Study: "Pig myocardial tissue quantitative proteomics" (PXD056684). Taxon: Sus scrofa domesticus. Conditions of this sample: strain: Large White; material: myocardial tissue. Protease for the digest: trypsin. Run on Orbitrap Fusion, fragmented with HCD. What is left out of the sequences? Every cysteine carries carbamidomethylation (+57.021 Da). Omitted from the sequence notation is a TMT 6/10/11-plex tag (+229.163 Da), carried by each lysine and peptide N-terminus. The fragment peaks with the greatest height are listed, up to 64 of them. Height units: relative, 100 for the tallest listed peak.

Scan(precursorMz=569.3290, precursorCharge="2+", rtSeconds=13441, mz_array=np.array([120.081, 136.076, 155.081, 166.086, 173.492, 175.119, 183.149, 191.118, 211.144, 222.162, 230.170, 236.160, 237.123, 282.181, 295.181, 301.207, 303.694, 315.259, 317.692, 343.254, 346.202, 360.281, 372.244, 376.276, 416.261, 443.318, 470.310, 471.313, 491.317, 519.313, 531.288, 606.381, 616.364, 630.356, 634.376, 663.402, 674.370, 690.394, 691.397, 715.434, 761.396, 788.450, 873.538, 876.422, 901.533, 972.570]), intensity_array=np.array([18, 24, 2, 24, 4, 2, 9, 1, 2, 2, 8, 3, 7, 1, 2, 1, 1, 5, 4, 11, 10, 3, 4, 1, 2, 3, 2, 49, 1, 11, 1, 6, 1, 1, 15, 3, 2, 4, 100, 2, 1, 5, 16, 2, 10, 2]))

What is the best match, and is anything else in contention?
LQYGPLAF (confident)

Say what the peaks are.
y_1 166.086 | y_2 237.123 | b_1 343.254 | b_2 471.313 | b_3 634.376 | b_4 691.397 | b_5 788.450 | b_6 901.533 | b_7 972.570 | b_3-H2O 616.364 | b_4-NH3 674.370 | a_1 315.259 | a_2 443.318 | a_3 606.381 | a_4 663.402 | a_6 873.538 | GP internal 155.081 | PL-CO internal 183.149 | PL internal 211.144 | PLA internal 282.181 | Imm-F 120.081 | Imm-Y 136.076 | whole tag 230.170